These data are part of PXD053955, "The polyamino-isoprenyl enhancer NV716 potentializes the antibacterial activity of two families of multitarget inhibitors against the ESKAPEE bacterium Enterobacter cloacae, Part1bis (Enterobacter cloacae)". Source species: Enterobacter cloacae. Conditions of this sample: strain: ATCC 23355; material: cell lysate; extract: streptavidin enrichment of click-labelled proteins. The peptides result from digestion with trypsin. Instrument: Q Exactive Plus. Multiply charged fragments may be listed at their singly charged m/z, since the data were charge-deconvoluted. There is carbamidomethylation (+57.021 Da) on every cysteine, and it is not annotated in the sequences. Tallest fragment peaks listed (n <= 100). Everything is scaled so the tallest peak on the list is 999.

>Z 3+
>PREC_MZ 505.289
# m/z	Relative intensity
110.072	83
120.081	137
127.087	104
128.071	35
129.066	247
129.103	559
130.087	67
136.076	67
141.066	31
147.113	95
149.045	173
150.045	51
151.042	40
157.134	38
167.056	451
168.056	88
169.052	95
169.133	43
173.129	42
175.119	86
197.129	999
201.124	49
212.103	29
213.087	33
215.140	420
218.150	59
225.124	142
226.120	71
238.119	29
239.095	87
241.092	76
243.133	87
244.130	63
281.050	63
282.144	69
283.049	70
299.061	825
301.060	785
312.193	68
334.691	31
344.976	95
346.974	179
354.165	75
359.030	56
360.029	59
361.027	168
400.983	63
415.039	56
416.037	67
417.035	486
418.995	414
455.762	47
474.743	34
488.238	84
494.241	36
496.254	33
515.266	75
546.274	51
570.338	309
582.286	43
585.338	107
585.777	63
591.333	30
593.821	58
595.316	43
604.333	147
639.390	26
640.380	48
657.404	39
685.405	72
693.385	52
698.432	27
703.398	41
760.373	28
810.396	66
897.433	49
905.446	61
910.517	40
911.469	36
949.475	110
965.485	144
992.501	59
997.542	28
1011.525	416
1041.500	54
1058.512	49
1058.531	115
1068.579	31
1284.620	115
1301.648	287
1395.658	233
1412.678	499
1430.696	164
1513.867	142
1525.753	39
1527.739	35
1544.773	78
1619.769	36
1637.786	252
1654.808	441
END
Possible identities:
1. KGFLASPDKPQGIR, very likely, 90%
Mods: none
Elemental formula: C68H112N20O19
Monoisotopic mass: 1512.8413 Da
Bonds covered: 8 of 13
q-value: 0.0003
What each peak is: 175.119 (y1 +R); 570.338 (y5); 698.432 (y6 +K); 910.517 (y8 +PD); 455.762 (y8^2); 997.542 (y9 +S); 1068.579 (y10 +A); 591.333 (y11^2 +L); 693.385 (y13^2 +GF); 604.333 (b6); 120.081 (immonium F)